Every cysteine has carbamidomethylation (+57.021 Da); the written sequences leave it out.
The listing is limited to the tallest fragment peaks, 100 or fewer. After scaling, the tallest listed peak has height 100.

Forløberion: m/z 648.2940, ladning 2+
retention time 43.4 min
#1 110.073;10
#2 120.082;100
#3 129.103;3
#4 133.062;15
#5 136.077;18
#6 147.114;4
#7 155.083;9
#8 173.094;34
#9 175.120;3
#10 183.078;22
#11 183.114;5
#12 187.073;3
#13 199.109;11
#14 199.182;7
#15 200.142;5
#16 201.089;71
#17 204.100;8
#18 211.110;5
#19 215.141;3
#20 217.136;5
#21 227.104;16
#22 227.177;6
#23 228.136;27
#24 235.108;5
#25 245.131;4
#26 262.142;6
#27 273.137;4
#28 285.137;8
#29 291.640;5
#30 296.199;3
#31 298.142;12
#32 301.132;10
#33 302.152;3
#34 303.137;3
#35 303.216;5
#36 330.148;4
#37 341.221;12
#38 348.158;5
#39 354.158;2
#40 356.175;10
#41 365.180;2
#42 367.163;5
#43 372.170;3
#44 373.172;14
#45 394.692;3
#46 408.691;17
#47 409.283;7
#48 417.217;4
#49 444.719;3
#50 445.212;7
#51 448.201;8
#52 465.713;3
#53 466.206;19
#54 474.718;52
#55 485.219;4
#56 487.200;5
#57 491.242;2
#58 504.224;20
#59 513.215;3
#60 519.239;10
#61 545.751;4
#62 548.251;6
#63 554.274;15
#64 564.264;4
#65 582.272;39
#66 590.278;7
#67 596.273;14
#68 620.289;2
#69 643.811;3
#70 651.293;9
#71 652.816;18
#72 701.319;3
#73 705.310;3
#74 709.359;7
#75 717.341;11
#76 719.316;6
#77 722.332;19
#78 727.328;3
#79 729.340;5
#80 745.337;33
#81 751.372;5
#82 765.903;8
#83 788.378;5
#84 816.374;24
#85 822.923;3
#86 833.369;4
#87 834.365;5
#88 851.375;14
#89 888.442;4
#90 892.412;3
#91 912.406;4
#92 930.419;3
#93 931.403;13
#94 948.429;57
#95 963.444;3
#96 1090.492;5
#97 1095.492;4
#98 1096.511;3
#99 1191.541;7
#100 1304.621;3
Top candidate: EAFPEAFHYAN, 0.99
Mods: none
Calculated mass: 1294.5619 Da
Mass error: +8.9 ppm
Explained intensity: 67%
Protein: Ectonucleotide pyrophosphatase/phosphodiesterase family member 7 (ENPP7, Q6UWV6)
Residues: 313-323
Taxon: Homo sapiens
Annotated peaks: [(110.073, "immonium H"), (120.082, "immonium F"), (133.062, "y1"), (136.077, "immonium Y"), (173.094, "a2"), (183.078, "b2-H2O"), (187.073, "y2-NH3"), (199.109, "internal PE-CO"), (201.089, "b2"), (204.100, "y2"), (217.136, "internal FP-CO"), (227.104, "internal PE"), (235.108, "internal YA"), (245.131, "internal FP"), (273.137, "internal HY-CO"), (285.137, "internal FH"), (298.142, "internal PEA"), (301.132, "internal HY"), (330.148, "b3-H2O"), (348.158, "b3"), (356.175, "internal AFH"), (367.163, "y3"), (372.170, "internal HYA"), (417.217, "a4"), (445.212, "b4"), (448.201, "internal FHY"), (465.713, "y8-H2O^2"), (466.206, "y8-NH3^2"), (474.718, "y8^2"), (485.219, "internal EAFH"), (487.200, "y4-NH3"), (504.224, "y4"), (519.239, "internal AFHY"), (548.251, "y9^2"), (582.272, "b10^2"), (651.293, "y5"), (705.310, "y6-NH3"), (722.332, "y6"), (745.337, "internal PEAFHY"), (833.369, "y7-H2O"), (851.375, "y7"), (930.419, "y8-H2O"), (931.403, "y8-NH3"), (948.429, "y8"), (1095.492, "y9")]

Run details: Species of origin: Homo sapiens. Peptides were fragmented with HCD.